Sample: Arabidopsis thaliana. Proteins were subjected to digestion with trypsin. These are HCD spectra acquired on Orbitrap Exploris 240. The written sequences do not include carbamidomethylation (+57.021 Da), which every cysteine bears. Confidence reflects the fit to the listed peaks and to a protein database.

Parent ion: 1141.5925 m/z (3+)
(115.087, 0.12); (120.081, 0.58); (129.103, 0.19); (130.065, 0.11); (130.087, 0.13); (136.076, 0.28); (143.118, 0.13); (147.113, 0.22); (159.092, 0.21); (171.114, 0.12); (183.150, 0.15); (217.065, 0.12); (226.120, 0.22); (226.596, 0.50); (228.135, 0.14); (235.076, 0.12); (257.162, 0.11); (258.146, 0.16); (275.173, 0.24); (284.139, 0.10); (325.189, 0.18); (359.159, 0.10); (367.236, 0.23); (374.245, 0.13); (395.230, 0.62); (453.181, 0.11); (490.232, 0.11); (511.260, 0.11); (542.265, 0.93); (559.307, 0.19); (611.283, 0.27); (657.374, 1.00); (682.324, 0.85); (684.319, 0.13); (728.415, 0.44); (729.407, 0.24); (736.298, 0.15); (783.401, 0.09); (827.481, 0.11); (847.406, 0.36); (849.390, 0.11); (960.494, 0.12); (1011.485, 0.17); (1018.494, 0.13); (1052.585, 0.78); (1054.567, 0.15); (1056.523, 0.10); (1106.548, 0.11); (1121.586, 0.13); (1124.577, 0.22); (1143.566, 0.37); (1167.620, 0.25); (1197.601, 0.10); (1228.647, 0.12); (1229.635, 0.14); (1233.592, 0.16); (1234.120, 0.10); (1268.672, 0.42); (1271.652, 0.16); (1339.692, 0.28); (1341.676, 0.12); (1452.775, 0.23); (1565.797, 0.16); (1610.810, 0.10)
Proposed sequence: (-17.03)-QLAVM(+15.99)SAFLGPDQAATEQLLATDPQVAPWVQK
ID confidence: probable
Other candidates: none
Chemical formula: C154H240N38O48S | Calculated monoisotopic mass: 3421.7228 Da | Mass error: +9.6 ppm | Residues whose order the peaks leave open: Q1-V4, S6-F8, G10-L19, P24-Q25, P28-W29
Ion assignments:
147.113 y1+
275.173 y2+
374.245 y3+
657.374 y5+
728.415 y6+
827.481 y7+
1052.585 y9+
1167.620 y10+
1268.672 y11+
1339.692 y12+
1452.775 y13+
395.230 b4+
542.265 b5+
847.406 b8+
960.494 b9+
129.103 y1-H2O+
130.087 y1-NH3+
257.162 y2-H2O+
258.146 y2-NH3+
611.283 b6-H2O+
682.324 b7-H2O+
783.401 b8-CH4SO+
367.236 a4+
143.118 int. AV-CO
171.114 int. AV
217.065 int. M(+15.99)S-H2O
226.120 int. PQ
228.135 int. QV
235.076 int. M(+15.99)S
284.139 int. PW
325.189 int. PQV
359.159 int. TEQ
453.181 int. M(+15.99)SAF
120.081 imm. F
159.092 imm. W